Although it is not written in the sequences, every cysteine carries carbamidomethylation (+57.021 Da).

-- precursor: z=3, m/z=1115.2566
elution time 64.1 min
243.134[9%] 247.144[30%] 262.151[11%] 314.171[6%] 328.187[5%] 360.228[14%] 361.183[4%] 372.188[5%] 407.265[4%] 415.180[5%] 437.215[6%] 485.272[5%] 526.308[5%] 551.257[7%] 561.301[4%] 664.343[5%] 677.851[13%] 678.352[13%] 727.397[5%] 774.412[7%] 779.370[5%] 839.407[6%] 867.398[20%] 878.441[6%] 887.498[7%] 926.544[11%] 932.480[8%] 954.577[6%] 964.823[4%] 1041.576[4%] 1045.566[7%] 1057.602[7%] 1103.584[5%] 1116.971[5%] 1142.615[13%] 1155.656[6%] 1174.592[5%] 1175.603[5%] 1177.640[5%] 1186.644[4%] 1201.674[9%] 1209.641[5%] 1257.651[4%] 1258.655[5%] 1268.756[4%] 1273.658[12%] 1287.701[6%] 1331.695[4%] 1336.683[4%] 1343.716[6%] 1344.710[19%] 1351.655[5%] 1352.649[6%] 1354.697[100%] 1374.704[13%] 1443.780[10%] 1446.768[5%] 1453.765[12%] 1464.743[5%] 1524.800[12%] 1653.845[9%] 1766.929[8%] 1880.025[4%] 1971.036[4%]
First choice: FVIVDNYEISGGGIILEAVPDTDSSLLTHIR
Reliability: fairly confident
Other candidates: n/a
PTMs: none; Molecular formula: C150H239N37O49; Precursor error: +4.0 ppm; Bonds covered: 14 of 30; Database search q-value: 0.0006; Protein: sulfate adenylyltransferase (Cthe_2537, A3DIG0); Protein positions: 399-429; Neutral mass: 3342.748 Da; Residues the ladder does not order: F1-V2, V4-G13, S24-L27, T28-R31
Labelled peaks: {"internal-EI": 243.13, "b2": 247.14, "internal-LEA": 314.17, "internal-IVD": 328.19, "b3": 360.23, "y4": 526.31, "y12++": 677.85, "y12++ 13C": 678.35, "y8": 926.54, "y9": 1041.58, "y20-NH3++": 1045.57, "y10": 1142.62, "y11": 1257.65, "y11 13C": 1258.66, "y12-H2O": 1336.68, "b13": 1351.66, "b13 13C": 1352.65, "y12": 1354.70, "y13": 1453.77, "b14": 1464.74, "y14": 1524.80, "y15": 1653.85, "y16": 1766.93, "y17": 1880.03}

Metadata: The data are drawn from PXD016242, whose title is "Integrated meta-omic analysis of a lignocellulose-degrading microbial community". The sample: organism: SEM1b microbial consortium (Ruminiclostridium thermocellum, Coprothermobacter proteolyticus, Methanothermobacter thermautotrophicus and others); material: cells from culture; medium: spruce cellulose medium; time: 23 h. Proteins were cut into peptides with trypsin. MS instrument: Q Exactive | fragmentation: HCD.